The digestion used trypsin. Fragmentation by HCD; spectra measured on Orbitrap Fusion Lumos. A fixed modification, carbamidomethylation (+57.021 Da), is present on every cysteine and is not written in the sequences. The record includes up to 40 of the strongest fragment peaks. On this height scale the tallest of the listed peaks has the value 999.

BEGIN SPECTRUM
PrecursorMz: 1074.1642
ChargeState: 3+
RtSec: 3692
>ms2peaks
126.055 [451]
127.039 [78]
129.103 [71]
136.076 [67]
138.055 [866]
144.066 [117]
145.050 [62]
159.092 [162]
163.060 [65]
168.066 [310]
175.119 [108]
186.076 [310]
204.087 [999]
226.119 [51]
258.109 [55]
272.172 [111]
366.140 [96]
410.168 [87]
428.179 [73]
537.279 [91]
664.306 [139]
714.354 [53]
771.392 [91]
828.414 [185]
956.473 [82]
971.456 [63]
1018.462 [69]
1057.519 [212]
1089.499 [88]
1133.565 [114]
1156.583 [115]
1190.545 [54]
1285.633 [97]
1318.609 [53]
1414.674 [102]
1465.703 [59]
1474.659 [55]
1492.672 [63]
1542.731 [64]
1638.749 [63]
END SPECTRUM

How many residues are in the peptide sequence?
It contains 29 residues.

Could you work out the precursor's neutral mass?
Neutral mass = 3 × (m/z − 1.00728) = 3219.471 Da.

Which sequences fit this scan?
(-17.03)-QGSTAVHPQEATQSSWQEEVTQGPHSFQR (near certain, 99%)

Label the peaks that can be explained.
- y9+, 1057.519
- y7+, 828.414
- imm. W, 159.092
- b7+, 664.306
- y10+, 1156.583
- y1+, 175.119
- y12+, 1414.674
- y11+, 1285.633
- y6+, 771.392
- y4+, 537.279
- b11+, 1089.499
- b5-H2O+, 410.168
- y8+, 956.473
- b5+, 428.179
- b10+, 1018.462
- y13+, 1542.731
- b15+, 1492.672
- b15-H2O+, 1474.659
- b12+, 1190.545
- b13+, 1318.609

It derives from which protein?
Ankyrin-1 (Ank1, Q02357, Mus musculus), residues 1695 to 1723.

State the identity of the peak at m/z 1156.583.
m/z 1156.583 is labelled y10+, which refers to the last 10 residues (VTQGPHSFQR), charge 1+.

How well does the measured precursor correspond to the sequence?
The m/z calculates to 1074.1608, so the error is +3.2 ppm.

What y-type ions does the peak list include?
y1, y4, y6, y7, y8, y9, y10, y11, y12 and y13.